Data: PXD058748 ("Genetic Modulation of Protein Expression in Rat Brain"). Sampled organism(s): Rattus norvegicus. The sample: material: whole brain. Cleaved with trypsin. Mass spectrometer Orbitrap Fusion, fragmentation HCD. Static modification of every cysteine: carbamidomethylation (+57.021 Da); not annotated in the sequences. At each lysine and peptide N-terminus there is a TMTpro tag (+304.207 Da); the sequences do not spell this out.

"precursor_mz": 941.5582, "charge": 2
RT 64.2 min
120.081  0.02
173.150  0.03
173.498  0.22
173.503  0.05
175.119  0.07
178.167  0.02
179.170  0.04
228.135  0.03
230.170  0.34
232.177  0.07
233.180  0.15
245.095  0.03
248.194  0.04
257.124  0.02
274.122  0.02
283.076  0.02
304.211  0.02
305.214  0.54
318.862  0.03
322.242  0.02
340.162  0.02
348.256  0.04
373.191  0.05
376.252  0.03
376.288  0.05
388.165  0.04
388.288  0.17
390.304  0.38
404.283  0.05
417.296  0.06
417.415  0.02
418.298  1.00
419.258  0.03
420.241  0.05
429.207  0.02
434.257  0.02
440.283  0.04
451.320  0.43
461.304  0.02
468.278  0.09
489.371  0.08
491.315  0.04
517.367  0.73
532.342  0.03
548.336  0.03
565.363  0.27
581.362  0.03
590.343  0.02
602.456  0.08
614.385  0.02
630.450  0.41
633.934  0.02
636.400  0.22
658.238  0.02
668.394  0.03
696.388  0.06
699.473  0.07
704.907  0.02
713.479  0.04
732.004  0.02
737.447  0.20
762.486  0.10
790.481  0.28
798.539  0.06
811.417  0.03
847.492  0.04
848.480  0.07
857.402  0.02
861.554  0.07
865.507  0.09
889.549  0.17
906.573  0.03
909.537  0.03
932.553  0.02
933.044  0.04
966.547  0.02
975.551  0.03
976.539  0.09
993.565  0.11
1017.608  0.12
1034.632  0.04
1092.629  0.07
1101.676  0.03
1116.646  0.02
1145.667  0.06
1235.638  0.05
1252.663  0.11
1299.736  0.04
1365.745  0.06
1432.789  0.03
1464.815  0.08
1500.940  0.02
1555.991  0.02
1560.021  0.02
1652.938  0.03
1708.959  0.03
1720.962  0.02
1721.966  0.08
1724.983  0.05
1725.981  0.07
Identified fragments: {"451.320": "y1", "565.363": "y2", "636.400": "y3", "737.447": "y4", "865.507": "y5", "993.565": "y6", "1092.629": "y7", "1252.663": "y8", "1365.745": "y9", "1464.815": "y10", "418.298": "b1", "517.367": "b2", "630.450": "b3", "790.481": "b4", "889.549": "b5", "1017.608": "b6", "1145.667": "b7", "548.336": "y2-NH3", "847.492": "y5-H2O", "848.480": "y5-NH3", "975.551": "y6-H2O", "976.539": "y6-NH3", "1235.638": "y8-NH3", "1299.736": "b9-H2O", "390.304": "a1", "489.371": "a2", "602.456": "a3", "762.486": "a4", "861.554": "a5", "932.553": "prec-H2O++", "933.044": "prec-NH3++", "228.135": "int VQ", "257.124": "int QQ", "274.122": "int IC", "373.191": "int VIC", "388.165": "int CVQ", "429.207": "int QQTA", "305.214": "cleaved tag"}
Possible peptides:
#1 IVICVQQTANK: 0.99
Mods: only the fixed ones
Precursor error: +0.8 ppm
Backbone bonds with an ion: 10 of 10
Measured neutral mass: 1881.102 Da